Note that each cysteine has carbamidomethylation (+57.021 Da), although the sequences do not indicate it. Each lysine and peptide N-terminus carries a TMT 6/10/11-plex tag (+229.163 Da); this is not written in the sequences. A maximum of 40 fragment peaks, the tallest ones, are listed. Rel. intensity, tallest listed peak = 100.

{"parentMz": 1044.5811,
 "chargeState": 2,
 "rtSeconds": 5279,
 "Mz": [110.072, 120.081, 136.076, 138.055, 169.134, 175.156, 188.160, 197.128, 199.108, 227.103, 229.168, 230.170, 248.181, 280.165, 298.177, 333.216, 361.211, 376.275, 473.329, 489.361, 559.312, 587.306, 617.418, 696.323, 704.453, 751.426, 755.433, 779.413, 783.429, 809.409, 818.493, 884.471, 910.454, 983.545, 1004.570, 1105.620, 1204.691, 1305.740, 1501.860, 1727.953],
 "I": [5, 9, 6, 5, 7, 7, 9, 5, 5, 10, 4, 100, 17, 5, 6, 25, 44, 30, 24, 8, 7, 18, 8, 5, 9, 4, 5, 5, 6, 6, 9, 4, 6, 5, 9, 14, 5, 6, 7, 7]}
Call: MPEPVTVTWNSGALK
Estimated confidence: very strong
Chemical formula: C89[13C]8H156N20[15N]2O26S; Precursor error: -0.7 ppm; Intensity explained: 77%
Fragment ions:
169.134,int PV-28
197.128,int PV
199.108,int PE-28
227.103,int PE
230.170,whole tag
280.165,int PVT-18
298.177,int PVT
333.216,a1
361.211,b1
376.275,y1
489.361,y2
559.312,a3
587.306,b3
617.418,y4
704.453,y5
751.426,y12^2
755.433,a5
783.429,b5
818.493,y6
884.471,b6
983.545,b7
1004.570,y7
1105.620,y8
1204.691,y9
1305.740,y10
1501.860,y12
1727.953,y14

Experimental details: The sample was prepared from Bos taurus. Protein cleavage by trypsin. Acquisition instrument: Q Exactive.